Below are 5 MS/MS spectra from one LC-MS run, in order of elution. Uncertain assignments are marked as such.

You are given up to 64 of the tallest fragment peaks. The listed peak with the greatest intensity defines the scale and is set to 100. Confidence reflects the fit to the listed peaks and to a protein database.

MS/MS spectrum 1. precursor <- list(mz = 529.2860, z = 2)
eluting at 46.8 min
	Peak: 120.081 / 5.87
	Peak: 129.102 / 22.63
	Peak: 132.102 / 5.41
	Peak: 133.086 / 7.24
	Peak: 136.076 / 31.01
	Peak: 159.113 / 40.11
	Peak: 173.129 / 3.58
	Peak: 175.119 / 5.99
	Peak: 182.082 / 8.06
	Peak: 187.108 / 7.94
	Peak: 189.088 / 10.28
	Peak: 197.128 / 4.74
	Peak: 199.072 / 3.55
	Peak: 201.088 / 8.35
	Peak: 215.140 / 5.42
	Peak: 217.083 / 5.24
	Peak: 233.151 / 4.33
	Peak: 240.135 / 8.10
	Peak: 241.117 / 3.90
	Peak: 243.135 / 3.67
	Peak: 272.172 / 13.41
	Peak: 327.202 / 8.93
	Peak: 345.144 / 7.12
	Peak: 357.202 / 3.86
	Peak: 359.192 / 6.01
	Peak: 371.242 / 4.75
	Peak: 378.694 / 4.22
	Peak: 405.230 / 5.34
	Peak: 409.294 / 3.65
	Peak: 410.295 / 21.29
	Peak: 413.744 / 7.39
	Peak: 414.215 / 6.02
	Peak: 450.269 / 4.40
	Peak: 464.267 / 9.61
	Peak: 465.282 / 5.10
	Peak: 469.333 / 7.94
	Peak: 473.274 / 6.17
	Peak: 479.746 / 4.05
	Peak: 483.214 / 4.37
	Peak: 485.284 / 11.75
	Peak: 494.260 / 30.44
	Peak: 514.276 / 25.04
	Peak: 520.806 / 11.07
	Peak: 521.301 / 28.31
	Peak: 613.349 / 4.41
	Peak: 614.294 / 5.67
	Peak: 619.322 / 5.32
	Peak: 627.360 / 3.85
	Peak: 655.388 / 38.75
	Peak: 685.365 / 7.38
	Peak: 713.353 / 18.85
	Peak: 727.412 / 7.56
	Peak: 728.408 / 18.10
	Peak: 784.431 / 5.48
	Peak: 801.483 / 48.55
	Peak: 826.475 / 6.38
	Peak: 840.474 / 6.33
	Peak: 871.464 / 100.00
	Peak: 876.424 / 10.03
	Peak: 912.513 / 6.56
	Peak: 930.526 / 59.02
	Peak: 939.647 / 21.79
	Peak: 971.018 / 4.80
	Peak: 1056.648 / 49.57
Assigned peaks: 175.12 (y1 +R); 272.17 (y2 +P); 371.24 (y3 +V); 485.28 (y4 +N); 655.39 (y6 +GL); 784.43 (y7 +E); 871.46 (y8 +S); 187.11 (b2 +SV); 159.11 (a2); 327.20 (int. LNV)
Top candidate: SVSEGLNVPR, 99%

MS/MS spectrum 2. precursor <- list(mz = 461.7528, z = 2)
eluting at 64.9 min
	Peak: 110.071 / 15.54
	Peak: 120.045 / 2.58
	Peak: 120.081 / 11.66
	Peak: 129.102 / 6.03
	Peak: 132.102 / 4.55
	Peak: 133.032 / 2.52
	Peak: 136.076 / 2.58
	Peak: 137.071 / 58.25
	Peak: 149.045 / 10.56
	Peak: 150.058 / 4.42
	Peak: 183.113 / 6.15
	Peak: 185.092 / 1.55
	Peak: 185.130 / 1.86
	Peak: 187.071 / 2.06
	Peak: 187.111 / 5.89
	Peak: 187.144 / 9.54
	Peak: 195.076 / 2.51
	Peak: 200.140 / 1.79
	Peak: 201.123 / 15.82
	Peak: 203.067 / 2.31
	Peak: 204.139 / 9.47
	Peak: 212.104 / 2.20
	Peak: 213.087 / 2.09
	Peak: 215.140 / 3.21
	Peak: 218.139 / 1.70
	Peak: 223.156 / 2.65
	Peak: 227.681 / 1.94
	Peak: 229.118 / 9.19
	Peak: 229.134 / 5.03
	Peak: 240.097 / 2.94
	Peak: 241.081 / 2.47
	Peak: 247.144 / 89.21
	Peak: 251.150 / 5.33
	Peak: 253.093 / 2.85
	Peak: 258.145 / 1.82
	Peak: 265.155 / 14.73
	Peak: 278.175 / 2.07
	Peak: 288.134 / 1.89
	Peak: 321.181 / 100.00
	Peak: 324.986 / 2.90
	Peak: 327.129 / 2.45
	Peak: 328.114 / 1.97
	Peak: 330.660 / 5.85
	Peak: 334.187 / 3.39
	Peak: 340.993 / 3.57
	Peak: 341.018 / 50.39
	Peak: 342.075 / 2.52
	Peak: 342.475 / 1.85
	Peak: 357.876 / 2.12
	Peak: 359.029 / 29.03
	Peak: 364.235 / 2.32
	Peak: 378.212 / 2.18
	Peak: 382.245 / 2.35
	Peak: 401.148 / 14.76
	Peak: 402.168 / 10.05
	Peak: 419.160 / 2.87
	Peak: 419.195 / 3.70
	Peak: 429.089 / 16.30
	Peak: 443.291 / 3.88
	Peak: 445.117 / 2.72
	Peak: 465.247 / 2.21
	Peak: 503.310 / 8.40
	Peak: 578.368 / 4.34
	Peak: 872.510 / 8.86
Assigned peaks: no assignments
Top candidate: unassigned

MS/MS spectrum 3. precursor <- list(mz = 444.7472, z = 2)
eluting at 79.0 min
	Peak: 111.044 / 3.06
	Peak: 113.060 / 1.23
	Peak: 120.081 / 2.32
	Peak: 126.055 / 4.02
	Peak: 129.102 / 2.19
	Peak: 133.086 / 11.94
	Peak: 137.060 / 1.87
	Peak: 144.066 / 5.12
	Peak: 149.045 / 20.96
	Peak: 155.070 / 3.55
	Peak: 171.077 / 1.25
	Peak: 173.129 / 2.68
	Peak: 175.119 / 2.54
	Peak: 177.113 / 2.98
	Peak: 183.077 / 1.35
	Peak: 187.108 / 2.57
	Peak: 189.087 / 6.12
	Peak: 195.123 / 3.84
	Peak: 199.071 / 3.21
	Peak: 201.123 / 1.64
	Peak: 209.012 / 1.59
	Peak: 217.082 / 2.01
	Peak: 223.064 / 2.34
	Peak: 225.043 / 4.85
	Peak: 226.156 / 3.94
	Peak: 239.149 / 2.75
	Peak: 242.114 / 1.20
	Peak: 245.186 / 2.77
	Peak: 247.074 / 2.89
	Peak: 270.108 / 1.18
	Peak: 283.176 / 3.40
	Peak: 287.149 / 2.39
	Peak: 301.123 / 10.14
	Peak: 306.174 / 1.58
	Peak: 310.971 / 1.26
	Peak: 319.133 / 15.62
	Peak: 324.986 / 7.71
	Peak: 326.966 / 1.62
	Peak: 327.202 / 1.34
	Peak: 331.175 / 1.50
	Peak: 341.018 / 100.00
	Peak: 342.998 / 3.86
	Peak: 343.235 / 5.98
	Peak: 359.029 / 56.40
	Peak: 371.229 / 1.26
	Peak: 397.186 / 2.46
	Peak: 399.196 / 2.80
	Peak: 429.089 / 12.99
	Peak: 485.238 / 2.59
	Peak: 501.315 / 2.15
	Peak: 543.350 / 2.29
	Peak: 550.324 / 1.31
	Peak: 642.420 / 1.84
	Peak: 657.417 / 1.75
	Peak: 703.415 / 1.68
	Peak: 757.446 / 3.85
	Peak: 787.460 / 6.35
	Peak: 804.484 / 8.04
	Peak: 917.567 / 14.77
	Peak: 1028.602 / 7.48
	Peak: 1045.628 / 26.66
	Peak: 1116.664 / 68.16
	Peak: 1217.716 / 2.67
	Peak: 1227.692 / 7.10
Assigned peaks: 343.24 (y3 +PKV); 543.35 (y5 +SL); 642.42 (y6 +V); 757.45 (y7 +D); 247.07 (b2 +MD)
Top candidate: MDVSLPKV, 55%
Looks chimeric with: DTAQIFRVNLR (3+), giving 175.12 (y1); 217.08 (b2); 501.32 (y4); 657.42 (y5); 804.48 (y6); 917.57 (y7); 1045.63 (y8); 1116.66 (y9); 1217.72 (y10)

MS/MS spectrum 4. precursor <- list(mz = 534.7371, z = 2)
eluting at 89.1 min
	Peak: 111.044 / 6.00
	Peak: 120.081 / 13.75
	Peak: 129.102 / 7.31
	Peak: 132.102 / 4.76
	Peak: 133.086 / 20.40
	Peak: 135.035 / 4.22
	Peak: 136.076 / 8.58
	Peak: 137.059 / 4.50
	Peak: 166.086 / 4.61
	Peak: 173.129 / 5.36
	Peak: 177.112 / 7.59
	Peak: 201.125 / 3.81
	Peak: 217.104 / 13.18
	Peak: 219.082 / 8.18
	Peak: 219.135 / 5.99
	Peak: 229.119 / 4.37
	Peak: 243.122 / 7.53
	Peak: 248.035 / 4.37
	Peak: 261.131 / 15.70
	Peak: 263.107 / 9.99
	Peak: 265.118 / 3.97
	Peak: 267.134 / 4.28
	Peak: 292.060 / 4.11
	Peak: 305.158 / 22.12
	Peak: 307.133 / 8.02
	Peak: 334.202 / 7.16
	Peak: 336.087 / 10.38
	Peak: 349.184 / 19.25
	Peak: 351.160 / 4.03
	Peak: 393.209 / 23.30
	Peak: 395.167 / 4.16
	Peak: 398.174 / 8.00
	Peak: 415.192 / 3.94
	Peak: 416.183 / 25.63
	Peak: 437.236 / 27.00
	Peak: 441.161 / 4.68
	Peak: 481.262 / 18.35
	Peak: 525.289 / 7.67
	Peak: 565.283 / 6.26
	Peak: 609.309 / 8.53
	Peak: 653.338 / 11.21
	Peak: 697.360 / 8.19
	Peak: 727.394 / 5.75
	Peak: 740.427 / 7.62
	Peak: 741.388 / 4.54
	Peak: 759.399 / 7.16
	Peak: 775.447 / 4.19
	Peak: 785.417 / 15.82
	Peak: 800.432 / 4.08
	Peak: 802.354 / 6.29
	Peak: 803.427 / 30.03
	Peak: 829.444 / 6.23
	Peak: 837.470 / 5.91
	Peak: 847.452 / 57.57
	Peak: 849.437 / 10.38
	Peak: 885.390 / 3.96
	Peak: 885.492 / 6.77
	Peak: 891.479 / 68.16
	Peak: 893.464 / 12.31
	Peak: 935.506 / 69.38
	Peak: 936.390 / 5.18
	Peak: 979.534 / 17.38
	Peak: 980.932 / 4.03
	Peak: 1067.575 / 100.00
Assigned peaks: no assignments
Top candidate: no peptide assigned

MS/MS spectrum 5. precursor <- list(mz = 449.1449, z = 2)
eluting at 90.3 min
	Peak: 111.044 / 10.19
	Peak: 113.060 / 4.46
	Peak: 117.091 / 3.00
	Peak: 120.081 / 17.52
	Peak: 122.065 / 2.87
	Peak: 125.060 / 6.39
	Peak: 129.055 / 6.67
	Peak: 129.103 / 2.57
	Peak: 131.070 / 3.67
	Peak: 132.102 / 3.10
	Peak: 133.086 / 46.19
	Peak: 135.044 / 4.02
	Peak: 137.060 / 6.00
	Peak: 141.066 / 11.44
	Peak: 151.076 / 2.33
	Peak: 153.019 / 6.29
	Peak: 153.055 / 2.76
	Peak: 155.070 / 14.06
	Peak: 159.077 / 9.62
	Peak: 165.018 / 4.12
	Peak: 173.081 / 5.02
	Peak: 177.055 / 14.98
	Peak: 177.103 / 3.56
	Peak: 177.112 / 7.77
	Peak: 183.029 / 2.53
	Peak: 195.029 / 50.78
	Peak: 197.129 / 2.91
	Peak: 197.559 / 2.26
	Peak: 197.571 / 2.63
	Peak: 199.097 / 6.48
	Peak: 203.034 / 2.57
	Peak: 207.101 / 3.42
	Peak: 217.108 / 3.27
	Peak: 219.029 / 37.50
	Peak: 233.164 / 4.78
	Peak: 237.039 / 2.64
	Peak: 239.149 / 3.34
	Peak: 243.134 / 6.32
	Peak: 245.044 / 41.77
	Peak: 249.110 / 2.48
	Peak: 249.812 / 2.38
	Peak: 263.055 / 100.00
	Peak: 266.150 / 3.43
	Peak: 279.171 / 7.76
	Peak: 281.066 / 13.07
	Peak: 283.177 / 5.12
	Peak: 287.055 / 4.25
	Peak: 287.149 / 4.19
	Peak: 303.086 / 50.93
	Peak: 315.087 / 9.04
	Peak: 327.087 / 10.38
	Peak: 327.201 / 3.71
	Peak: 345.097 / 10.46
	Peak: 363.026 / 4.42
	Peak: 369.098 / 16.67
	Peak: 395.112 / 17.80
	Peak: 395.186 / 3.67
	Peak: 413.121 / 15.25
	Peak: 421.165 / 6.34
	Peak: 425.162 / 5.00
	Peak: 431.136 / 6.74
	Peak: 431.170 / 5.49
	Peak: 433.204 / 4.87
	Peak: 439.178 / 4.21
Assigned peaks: no assignments
Top candidate: not identified

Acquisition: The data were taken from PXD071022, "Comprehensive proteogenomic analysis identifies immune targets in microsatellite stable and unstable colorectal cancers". The sample material stems from Homo sapiens. Recorded for this sample: material: primary tumor tissue (colon); clinical group: colorectal adenocarcinoma; extract: HLA class I peptides (W6/32 immunoprecipitation). The spectra come from peptides that were not subjected to protease digestion. Spectra were acquired on Orbitrap Ascend.